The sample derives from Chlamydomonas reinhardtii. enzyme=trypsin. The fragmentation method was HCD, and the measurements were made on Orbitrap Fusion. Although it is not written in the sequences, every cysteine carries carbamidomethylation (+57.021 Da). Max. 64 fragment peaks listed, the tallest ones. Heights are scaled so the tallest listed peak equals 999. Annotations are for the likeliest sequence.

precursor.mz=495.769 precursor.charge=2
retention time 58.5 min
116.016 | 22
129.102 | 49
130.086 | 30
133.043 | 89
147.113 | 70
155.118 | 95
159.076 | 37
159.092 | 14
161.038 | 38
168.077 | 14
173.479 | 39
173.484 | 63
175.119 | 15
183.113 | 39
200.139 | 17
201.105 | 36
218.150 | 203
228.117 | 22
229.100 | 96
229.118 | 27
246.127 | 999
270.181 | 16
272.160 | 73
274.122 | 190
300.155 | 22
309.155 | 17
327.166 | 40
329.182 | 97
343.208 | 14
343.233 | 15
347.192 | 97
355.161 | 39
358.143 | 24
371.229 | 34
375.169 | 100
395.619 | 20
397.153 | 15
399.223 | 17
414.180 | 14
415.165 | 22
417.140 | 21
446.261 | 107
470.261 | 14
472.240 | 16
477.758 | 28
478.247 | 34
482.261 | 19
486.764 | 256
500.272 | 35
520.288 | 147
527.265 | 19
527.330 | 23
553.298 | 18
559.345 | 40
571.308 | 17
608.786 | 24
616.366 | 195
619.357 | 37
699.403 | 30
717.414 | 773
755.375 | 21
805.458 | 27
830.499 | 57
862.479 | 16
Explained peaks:
- y1 +K, 147.113
- y2 +A, 218.150
- y3 +E, 347.192
- y4 +V, 446.261
- y5 +L, 559.345
- y6 +G, 616.366
- y7 +T, 717.414
- y8 +L, 830.499
- b2 +CL, 274.122
- b3 +T, 375.169
- y1-H2O, 129.102
- y1-NH3, 130.086
- y2-H2O, 200.139
- y3-H2O, 329.182
- y7-H2O, 699.403
- b4-H2O, 414.180
- b5-H2O, 527.265
- b7-H2O, 755.375
- a1, 133.043
- a2, 246.127
- precursor-H2O^2, 486.764
- internal TG, 159.076
- internal VE, 229.118
- internal GLV, 270.181
- internal LTG, 272.160
- internal VEA, 300.155
- internal TGLV, 371.229
- internal GLVE, 399.223
Putative IDs:
  CLTGLVEAK: confident
Modifications: only the fixed ones
Calculated monoisotopic mass: 989.5216 Da
Bond coverage: 8 of 8
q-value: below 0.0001